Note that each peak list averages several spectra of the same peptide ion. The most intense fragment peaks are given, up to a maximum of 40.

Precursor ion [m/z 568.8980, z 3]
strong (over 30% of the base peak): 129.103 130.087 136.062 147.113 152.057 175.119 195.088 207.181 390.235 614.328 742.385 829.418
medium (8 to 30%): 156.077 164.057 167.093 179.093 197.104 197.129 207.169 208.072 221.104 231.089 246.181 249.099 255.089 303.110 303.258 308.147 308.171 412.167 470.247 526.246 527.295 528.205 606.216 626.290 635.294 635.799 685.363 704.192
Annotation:
y1-H2O: 129.103
y1-NH3: 130.087
y1: 147.113
y2: 246.181
y4: 390.235
y5: 527.295
y6: 614.328
y13-H2O++: 626.290
y13++: 635.294
y13++ isotope: 635.799
y7: 685.363
y8: 742.385
y9: 829.418
Sequence: MSH(ph)STDHSGASHGSVK [confident]
Molecular formula: C64H102N23O28PS | Explained intensity: 45% | Cleavages seen: 9 of 15 | Order not fixed by the main ion series: M1-H3, S4-H7, G13-S14

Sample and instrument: Sample species: Escherichia coli. Peptide fragmentation: HCD.